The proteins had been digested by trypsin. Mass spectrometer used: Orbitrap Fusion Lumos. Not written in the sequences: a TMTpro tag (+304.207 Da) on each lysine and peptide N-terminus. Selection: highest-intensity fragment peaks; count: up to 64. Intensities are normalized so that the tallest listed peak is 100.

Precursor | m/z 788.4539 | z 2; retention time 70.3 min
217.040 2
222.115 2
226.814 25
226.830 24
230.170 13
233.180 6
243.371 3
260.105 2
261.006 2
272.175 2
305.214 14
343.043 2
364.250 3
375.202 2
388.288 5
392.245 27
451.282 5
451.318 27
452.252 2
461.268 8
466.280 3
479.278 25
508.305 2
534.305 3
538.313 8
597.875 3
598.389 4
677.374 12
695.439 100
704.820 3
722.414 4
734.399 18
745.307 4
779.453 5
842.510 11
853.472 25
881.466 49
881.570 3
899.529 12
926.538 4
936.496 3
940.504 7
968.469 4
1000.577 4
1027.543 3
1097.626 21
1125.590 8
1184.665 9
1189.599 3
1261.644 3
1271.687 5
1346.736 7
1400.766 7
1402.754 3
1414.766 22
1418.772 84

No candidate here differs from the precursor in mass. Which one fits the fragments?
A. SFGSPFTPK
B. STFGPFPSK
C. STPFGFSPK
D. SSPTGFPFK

(D)

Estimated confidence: secure, 99%
Identified fragments: 451.318 = y1 | 598.389 = y2 | 695.439 = y3 | 842.510 = y4 | 899.529 = y5 | 1000.577 = y6 | 1097.626 = y7 | 1184.665 = y8 | 392.245 = b1 | 479.278 = b2 | 677.374 = b4 | 734.399 = b5 | 881.466 = b6 | 1125.590 = b8 | 461.268 = b2-H2O | 364.250 = a1 | 451.282 = a2 | 853.472 = a6 | 779.453 = precursor-H2O^2 | 305.214 = whole tag